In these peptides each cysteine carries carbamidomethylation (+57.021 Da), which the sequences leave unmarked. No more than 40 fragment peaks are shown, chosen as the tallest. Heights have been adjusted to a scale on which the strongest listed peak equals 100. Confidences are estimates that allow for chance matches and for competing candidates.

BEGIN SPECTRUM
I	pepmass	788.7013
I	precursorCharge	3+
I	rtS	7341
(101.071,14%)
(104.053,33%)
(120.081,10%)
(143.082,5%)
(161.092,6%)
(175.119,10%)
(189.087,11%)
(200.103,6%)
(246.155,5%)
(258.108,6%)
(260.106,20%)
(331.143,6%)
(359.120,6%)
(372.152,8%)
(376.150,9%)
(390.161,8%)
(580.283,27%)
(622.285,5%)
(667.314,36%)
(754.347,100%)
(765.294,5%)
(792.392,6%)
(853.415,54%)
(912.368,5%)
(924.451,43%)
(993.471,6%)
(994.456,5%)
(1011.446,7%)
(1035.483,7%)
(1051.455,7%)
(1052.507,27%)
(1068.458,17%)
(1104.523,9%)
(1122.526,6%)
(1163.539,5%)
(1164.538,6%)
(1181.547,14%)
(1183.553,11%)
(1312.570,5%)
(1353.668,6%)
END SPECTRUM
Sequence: STSNPYDFVGLMQAVSSGNYAR
Probability: 99%
Modified residues: none
Formula: C102H154N28O35S
Calculated monoisotopic mass: 2363.0852 Da
Explained intensity: 91%
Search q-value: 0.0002
Assigned peaks: 101.071 imm. Q, 104.053 imm. M, 120.081 imm. F, 161.092 a_2, 175.119 y_1, 189.087 b_2, 200.103 internal QA, 246.155 y_2, 258.108 b_3-H2O, 260.106 internal MQ, 331.143 internal MQA, 372.152 b_4-H2O, 376.150 internal PYD, 390.161 b_4, 580.283 y_5, 622.285 internal PYDFV, 667.314 y_6, 754.347 y_7, 765.294 b_7, 853.415 y_8, 912.368 b_8, 924.451 y_9, 1011.446 b_9, 1035.483 y_10-NH3, 1052.507 y_10, 1068.458 b_10, 1163.539 b_11-H2O, 1164.538 b_11-H2O M+1, 1181.547 b_11, 1183.553 y_11, 1312.570 b_12, 1353.668 y_13

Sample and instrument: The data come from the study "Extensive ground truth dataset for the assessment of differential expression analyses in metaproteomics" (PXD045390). Cleaved with trypsin. These are HCD spectra acquired on Orbitrap Exploris 480.